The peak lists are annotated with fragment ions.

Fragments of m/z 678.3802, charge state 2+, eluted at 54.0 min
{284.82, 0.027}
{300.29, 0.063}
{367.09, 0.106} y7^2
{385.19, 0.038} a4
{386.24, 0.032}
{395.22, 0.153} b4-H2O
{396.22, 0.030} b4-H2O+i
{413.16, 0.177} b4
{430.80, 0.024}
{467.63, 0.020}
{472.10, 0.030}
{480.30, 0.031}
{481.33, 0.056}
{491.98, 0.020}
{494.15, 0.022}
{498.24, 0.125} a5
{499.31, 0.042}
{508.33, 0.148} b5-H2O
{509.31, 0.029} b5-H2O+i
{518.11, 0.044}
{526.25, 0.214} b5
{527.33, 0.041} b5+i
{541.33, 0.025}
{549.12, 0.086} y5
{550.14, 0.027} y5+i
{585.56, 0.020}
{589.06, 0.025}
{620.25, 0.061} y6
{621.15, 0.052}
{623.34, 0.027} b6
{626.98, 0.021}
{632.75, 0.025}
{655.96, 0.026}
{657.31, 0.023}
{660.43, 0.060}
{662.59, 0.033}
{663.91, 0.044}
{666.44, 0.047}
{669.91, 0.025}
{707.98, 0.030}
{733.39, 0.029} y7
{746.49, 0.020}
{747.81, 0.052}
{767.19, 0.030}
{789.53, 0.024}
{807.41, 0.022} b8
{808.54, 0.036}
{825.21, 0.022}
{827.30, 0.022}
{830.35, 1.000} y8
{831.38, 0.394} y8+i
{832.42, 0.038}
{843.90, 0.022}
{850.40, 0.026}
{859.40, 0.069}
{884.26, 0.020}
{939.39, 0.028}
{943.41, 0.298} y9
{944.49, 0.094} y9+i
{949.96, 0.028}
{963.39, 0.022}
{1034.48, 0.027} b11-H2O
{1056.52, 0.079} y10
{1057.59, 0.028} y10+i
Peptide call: EGLILPIAGSTER, secure
Mods: none
Precursor error: +0.2 ppm
Intensity explained: 71%
Bonds covered: 6 of 12
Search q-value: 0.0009

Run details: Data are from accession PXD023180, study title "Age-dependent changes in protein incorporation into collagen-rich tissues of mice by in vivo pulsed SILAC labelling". The sample was taken from Mus musculus. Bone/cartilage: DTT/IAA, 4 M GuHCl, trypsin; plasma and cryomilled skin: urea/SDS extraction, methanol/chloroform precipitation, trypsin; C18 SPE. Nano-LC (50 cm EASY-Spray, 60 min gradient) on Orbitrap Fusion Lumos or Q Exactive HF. Recorded for this sample: treatment: pulsed SILAC heavy lysine diet. Protease used: trypsin. The data were collected using CID fragmentation. Fragment masses are of low resolution, good to about 0.5 m/z.